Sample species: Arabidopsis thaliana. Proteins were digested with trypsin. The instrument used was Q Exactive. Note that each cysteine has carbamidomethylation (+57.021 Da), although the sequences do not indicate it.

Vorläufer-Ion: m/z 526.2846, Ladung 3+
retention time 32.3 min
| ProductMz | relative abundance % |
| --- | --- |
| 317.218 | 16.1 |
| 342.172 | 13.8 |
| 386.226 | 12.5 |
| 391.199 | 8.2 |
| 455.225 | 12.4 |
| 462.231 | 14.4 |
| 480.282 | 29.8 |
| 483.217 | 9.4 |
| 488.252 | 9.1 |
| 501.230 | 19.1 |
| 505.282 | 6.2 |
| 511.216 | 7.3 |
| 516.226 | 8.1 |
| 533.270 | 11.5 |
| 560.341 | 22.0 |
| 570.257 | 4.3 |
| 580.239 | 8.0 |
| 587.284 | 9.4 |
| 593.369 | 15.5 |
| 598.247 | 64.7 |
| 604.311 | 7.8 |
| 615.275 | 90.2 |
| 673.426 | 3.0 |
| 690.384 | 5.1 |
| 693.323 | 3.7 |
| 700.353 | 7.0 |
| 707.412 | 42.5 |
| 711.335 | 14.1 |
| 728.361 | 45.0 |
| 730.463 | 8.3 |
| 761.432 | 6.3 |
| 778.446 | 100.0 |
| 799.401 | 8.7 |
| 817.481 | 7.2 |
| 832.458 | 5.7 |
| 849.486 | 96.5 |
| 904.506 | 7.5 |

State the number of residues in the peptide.
15 residues in total.

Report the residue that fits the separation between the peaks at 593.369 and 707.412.
The gap is 114.043, which matches asparagine (N), residue mass 114.043.

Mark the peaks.
y3 (317.218) | y4 (480.282) | y5 (593.369) | y6 (707.412) | y7 (778.446) | y8 (849.486) | b5 (501.230) | b6 (615.275) | b7 (728.361) | b8 (799.401) | y6-NH3 (690.384) | y8-NH3 (832.458) | b5-H2O (483.217) | b6-NH3 (598.247) | b7-NH3 (711.335) | b8-H2O(2+) (391.199) | a6 (587.284)

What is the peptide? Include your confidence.
DKAADNIAANLYAVK
Est. probability: 0.99